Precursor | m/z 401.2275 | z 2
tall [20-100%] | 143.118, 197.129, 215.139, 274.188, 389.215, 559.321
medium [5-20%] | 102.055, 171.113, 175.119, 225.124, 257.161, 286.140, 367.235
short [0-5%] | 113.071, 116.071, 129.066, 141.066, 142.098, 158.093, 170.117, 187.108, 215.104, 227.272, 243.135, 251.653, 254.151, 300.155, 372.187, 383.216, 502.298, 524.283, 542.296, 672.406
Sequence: ELGIDVR
P(correct): 50%
Alternatives: EIGLDVR 50%
The sequence fits with Ile and with Leu.
Fragment assignments, taking the likeliest candidate:
175.119  y1
274.188  y2
389.215  y3
502.298  y4
251.653  y4²⁺
559.321  y5
672.406  y6
243.135  b2
300.155  b3
158.093  y1-NH3
257.161  y2-NH3
372.187  y3-NH3
542.296  y5-NH3
225.124  b2-H2O
102.055  a1
215.139  a2
143.118  internal-LG-CO
171.113  internal-LG
187.108  internal-DV-CO
215.104  internal-DV
286.140  internal-GID

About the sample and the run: Proteins were cut into peptides with trypsin. Spectra were acquired by HCD fragmentation.